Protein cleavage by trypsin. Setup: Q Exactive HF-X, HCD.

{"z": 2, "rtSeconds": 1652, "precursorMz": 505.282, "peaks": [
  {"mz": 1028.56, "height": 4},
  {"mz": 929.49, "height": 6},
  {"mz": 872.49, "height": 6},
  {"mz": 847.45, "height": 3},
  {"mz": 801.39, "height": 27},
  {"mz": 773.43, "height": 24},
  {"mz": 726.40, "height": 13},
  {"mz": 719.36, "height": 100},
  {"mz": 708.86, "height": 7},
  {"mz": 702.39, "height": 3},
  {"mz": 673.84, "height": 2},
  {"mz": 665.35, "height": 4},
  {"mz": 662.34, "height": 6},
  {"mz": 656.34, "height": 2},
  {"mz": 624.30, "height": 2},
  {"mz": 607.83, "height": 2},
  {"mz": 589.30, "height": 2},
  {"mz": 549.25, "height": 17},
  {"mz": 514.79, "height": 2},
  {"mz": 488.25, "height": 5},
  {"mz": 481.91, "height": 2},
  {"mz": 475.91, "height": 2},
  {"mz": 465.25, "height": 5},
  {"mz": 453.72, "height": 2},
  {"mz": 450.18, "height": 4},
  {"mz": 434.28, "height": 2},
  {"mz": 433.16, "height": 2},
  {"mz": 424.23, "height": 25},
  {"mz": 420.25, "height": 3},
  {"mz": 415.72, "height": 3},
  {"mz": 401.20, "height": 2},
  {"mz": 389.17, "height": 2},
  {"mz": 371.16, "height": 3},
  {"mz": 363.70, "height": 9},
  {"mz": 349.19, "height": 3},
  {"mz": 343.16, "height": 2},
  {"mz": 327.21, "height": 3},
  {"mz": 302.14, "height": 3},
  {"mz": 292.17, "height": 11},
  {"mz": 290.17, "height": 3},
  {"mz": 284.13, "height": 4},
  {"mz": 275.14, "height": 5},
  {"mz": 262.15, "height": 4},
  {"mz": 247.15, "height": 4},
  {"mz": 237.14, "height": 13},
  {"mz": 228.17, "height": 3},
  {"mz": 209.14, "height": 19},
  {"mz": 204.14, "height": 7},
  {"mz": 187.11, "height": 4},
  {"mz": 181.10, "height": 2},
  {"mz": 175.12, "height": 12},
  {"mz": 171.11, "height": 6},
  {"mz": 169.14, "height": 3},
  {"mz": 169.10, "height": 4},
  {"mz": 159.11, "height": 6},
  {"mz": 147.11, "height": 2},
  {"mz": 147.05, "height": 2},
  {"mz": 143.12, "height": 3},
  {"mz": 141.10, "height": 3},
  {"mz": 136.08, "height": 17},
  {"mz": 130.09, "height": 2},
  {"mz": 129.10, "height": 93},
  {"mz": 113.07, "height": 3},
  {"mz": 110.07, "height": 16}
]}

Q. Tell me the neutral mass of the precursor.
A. The expression (m/z − 1.00728) × 2 evaluates to 1008.549 Da.

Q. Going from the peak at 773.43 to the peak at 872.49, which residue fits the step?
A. The spacing of 99.06 matches valine (V), whose residue mass is 99.07.

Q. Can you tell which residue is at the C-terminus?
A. Arginine (R).

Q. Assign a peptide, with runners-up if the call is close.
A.
  HVALTPESR (prob. 99%)

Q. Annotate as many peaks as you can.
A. 110.07: H immonium; 175.12: y1+; 209.14: a2+; 237.14: b2+; 262.15: y2+; 290.17: b3-H2O+; 488.25: y4+; 589.30: y5+; 702.39: y6+; 773.43: y7+; 872.49: y8+

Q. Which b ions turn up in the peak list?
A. b2.

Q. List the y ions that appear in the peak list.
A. y1, y2, y4, y5, y6, y7 and y8.